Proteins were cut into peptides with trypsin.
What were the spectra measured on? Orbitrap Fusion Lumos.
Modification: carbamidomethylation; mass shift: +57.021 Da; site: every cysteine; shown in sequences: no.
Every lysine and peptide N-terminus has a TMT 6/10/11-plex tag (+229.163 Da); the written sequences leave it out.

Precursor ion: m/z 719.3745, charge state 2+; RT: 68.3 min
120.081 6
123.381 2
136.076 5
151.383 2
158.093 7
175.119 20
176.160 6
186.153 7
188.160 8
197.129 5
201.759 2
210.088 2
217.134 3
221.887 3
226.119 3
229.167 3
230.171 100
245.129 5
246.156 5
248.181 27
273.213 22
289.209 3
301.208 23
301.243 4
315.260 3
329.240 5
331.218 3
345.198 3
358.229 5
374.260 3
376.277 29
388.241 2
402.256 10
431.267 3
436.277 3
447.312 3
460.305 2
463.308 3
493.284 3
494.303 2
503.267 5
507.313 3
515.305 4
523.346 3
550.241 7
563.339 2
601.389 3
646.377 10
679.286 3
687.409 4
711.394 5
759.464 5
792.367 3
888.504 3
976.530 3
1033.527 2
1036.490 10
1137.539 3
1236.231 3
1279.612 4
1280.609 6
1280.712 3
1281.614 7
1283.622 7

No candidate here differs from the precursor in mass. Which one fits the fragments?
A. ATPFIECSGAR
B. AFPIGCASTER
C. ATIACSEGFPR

A, i.e. ATPFIECSGAR. The b and y ion matches total 12 for A, 4 for B and 5 for C.

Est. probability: 99%
Marked peaks: 230.171 cleaved tag | 301.208 b1 | 273.213 a1 | 175.119 y1 | 1036.490 y9 | 402.256 b2 | 646.377 b4 | 158.093 y1-NH3 | 550.241 y5 | 120.081 Imm-F | 759.464 b5 | 246.156 y2 | 792.367 y7 | 888.504 b6 | 374.260 a2 | 1137.539 y10 | 679.286 y6